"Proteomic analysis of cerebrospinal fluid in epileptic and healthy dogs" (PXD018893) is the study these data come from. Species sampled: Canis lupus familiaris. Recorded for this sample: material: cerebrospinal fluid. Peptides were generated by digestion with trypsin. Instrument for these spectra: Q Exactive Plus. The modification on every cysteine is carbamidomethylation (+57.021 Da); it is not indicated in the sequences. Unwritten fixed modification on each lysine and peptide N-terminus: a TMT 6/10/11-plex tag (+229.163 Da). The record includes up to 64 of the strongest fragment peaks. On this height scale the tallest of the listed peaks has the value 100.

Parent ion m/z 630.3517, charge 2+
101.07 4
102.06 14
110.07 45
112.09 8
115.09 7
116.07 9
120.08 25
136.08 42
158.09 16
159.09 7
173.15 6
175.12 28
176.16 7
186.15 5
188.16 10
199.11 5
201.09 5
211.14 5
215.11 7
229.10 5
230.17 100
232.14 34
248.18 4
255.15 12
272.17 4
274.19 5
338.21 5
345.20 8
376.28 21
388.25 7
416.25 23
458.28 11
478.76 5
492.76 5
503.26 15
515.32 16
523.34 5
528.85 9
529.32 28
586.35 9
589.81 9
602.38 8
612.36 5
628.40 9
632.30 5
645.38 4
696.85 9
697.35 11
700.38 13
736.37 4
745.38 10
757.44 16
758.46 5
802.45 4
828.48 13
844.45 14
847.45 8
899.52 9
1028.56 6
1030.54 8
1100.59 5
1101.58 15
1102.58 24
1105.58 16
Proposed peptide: WVIEAAEGR, 99%
Modifications: only the fixed ones | Formula: C54[13C]4H91N14[15N]O16 | Calculated monoisotopic mass: 1258.6873 Da | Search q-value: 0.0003 | Observed mass: 1258.689 Da
Matched peaks: y1 at 175.12 | y2 at 232.14 | y5 at 503.26 | y6 at 632.30 | y7 at 745.38 | y8 at 844.45 | b1 at 416.25 | b2 at 515.32 | b3 at 628.40 | b4 at 757.44 | b5 at 828.48 | b6 at 899.52 | b7 at 1028.56 | y1-NH3 at 158.09 | y2-NH3 at 215.11 | a1 at 388.25 | immonium E at 102.06 | immonium R-NH3 at 112.09 | immonium W at 159.09 | tag ion at 230.17